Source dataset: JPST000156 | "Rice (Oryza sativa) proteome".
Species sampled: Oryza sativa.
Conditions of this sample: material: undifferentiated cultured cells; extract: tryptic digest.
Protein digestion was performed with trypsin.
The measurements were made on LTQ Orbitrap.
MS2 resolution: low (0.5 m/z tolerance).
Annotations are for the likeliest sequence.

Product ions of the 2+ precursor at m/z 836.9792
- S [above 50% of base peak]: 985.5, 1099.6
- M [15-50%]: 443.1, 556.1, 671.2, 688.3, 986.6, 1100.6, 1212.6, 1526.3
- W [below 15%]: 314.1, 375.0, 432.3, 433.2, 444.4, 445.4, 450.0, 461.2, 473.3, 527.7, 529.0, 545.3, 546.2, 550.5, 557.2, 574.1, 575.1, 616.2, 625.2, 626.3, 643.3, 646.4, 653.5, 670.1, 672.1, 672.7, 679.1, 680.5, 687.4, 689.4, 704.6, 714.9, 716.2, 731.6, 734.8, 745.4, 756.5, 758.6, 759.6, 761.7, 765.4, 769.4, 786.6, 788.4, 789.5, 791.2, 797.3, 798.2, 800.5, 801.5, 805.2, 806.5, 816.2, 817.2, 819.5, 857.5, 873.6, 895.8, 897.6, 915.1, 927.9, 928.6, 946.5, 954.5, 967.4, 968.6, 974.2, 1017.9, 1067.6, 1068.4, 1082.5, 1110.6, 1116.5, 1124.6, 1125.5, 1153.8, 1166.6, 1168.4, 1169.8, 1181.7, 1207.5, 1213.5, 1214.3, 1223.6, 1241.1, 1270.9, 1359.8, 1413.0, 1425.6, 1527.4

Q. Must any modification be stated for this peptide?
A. No modifications to list.

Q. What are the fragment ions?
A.
432.3,y4
545.3,y5
646.4,y6
759.6,y7
985.5,y9
1099.6,y10
1212.6,y11
1359.8,y12
314.1,b3
461.2,b4
688.3,b6
443.1,b4-H2O
556.1,b5-H2O
671.2,b6-NH3
897.6,b8-NH3
1110.6,b10-H2O
1223.6,b11-H2O
546.2,a5
557.2,b5-H2O iso1
672.1,b6-NH3 iso1
689.4,b6 iso1
986.6,y9 iso1
1100.6,y10 iso1
1213.5,y11 iso1

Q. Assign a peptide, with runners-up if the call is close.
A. ELAFLNPELTIALTK
How sure: confident, 99%
Competing matches: none in contention

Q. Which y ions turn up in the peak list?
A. y4, y5, y6, y7, y9, y10, y11 and y12.

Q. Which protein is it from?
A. DNA gyrase subunit B, chloroplastic/mitochondrial (GYRB, Q5NBJ3), residues 282 to 296; number of other genes with the same peptide: 1.

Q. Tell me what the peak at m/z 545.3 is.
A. That's y5 at m/z 545.3, in other words the last 5 residues (IALTK), charge 1+.

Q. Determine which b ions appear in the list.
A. b3, b4 and b6.